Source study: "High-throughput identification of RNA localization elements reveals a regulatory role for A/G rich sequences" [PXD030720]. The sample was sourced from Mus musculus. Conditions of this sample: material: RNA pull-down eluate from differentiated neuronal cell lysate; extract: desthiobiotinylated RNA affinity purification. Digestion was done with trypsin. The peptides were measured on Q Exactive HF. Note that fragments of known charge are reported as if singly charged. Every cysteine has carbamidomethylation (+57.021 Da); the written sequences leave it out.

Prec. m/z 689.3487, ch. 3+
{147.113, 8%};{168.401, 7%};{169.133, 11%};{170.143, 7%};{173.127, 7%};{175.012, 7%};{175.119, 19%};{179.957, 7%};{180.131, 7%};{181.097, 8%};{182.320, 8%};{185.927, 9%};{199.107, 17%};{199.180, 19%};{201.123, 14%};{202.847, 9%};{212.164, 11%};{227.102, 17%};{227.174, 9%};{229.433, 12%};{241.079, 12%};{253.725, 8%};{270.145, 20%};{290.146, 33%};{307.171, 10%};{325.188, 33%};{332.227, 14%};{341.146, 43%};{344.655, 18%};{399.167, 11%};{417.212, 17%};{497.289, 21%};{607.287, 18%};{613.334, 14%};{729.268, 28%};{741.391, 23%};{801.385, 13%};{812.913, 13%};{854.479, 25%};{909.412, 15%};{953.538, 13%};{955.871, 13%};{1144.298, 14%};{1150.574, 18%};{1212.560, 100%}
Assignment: PTAFPVQLPENALPWDDR
Certainty: very high, 99%
Precursor error: -1.3 ppm
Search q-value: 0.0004
Source protein: Elongator complex protein 1 (Elp1, Q7TT37)
Species: Mus musculus
Fragment ions:
{147.113, 8%} (unassigned);{168.401, 7%} (unassigned);{169.133, 11%} (unassigned);{170.143, 7%} (unassigned);{173.127, 7%} (unassigned);{175.012, 7%} (unassigned);{175.119, 19%} (y1+);{179.957, 7%} (unassigned);{180.131, 7%} (unassigned);{181.097, 8%} (b2-H2O+);{182.320, 8%} (unassigned);{185.927, 9%} (unassigned);{199.107, 17%} (b2+);{199.180, 19%} (unassigned);{201.123, 14%} (unassigned);{202.847, 9%} (unassigned);{212.164, 11%} (unassigned);{227.102, 17%} (internal PE);{227.174, 9%} (unassigned);{229.433, 12%} (unassigned);{241.079, 12%} (unassigned);{253.725, 8%} (unassigned);{270.145, 20%} (b3+);{290.146, 33%} (y2+);{307.171, 10%} (unassigned);{325.188, 33%} (internal PVQ);{332.227, 14%} (unassigned);{341.146, 43%} (internal PEN);{344.655, 18%} (y5++);{399.167, 11%} (internal PWD);{417.212, 17%} (b4+);{497.289, 21%} (unassigned);{607.287, 18%} (unassigned);{613.334, 14%} (b6+);{729.268, 28%} (unassigned);{741.391, 23%} (b7+);{801.385, 13%} (y6+);{812.913, 13%} (unassigned);{854.479, 25%} (b8+);{909.412, 15%} (unassigned);{953.538, 13%} (unassigned);{955.871, 13%} (unassigned);{1144.298, 14%} (unassigned);{1150.574, 18%} (unassigned);{1212.560, 100%} (y10+)